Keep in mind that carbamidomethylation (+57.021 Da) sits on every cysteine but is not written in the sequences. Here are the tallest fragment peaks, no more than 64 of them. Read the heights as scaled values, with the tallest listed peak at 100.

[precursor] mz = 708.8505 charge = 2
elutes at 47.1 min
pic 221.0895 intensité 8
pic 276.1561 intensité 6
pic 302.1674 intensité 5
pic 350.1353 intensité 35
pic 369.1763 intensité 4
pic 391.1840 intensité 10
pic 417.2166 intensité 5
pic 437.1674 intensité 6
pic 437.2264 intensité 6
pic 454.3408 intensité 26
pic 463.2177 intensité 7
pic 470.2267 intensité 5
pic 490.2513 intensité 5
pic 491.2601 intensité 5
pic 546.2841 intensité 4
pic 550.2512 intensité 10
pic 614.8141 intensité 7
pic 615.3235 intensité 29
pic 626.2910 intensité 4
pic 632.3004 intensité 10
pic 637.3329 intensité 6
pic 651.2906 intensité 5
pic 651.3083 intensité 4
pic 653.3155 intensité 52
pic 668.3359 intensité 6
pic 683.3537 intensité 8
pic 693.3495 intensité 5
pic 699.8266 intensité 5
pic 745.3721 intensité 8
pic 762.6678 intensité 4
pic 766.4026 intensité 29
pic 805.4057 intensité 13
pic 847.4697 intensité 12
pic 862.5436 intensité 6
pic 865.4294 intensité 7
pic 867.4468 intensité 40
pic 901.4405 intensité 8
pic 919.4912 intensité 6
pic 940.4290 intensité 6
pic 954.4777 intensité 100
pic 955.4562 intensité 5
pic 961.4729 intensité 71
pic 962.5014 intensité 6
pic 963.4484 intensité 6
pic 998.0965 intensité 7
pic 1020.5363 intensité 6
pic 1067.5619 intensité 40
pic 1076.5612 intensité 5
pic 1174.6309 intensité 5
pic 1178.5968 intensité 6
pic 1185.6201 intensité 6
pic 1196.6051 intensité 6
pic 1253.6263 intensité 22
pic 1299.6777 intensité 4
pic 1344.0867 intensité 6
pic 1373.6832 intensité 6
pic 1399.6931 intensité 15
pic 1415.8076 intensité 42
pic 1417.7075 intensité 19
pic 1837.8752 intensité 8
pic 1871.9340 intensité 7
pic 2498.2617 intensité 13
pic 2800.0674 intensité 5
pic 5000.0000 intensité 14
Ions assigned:
- y2, 276.1561
- y3, 391.1840
- y4, 490.2513
- y5, 653.3155
- y6, 766.4026
- y7, 867.4468
- y8, 954.4777
- y9, 1067.5619
- y10, 1196.6051
- y11, 1253.6263
- b2, 221.0895
- b3, 350.1353
- b4, 463.2177
- b5, 550.2512
- y10-H2O, 1178.5968
Candidate peptides:
#1 YGEISTIYVDEK, near certain, 99%
Modified residues: none; Molecular formula: C64H97N13O23; Calculated mass: 1415.6820 Da; Error: +3.1 ppm; Intensity explained: 44%; Bonds covered: 10 of 11; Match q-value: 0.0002; Residues whose order the peaks leave open: E11-K12

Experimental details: Source species: Adineta vaga. Experimental condition: material: whole animal soluble protein extract. Enzymatic digestion was performed using trypsin. Instrument used: timsTOF Pro.